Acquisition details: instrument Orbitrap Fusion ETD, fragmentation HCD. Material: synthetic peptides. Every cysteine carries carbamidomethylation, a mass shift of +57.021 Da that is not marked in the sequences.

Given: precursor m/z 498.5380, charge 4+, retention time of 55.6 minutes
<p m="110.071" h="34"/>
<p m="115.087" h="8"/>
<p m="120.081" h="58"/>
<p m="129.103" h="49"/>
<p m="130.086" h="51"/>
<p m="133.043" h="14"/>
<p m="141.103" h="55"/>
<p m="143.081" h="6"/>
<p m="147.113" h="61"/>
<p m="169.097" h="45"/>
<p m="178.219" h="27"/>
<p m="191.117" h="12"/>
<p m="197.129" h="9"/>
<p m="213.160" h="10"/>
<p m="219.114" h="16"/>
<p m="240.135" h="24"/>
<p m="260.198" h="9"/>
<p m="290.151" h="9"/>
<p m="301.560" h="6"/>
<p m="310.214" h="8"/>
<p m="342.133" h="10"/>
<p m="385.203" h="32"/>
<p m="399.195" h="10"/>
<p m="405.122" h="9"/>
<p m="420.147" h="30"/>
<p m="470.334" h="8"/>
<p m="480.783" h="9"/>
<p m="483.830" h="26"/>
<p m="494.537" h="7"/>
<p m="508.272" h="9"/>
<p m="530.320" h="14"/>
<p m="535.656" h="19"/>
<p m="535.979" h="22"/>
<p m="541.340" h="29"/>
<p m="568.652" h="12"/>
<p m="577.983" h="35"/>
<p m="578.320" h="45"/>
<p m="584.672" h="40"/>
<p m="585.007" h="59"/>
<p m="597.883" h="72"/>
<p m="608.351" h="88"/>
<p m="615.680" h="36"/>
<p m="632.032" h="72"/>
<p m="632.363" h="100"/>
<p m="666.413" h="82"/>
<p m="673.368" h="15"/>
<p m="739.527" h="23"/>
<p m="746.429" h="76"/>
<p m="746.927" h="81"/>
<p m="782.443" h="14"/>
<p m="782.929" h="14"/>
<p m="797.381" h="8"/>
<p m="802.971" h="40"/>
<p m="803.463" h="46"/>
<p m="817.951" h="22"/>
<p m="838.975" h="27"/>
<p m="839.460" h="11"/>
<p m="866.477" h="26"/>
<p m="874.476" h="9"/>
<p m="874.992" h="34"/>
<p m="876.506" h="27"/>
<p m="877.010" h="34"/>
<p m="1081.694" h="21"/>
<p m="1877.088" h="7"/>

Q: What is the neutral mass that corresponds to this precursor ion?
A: The value is 1990.123 Da, the product of (m/z − 1.00728) and 4.

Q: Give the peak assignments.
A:
mz,ion
110.07,immonium H
115.09,int(AA-CO)
120.08,immonium F
129.10,y1-H2O
130.09,y1-NH3
133.04,immonium C(cam)
141.10,a2
143.08,int(AA)
147.11,y1
169.10,b2
191.12,int(AF-CO)
219.11,int(AF)
240.14,b3
260.20,y2
290.15,int(AAF)
399.20,b7++
470.33,y4
483.83,y8++
535.66,y13+++
541.34,y9++
577.98,b15+++
578.32,b15+++ isotope
584.67,y14+++
585.01,y14+++ isotope
597.88,y10++
608.35,y15+++
615.68,b16+++
632.03,y16+++
632.36,y16+++ isotope
666.41,y11++
739.53,y6
746.43,y12++
746.93,y12++ isotope
797.38,b7
802.97,y13++
803.46,y13++ isotope
866.48,b15++
876.51,y14++
877.01,y14++ isotope

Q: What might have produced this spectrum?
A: PAAFLCHLDNLLRPLLK
Chance of being right: 0.99

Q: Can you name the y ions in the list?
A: y1, y2, y4, y6, y8, y9, y10, y11, y12, y13, y14, y15 and y16.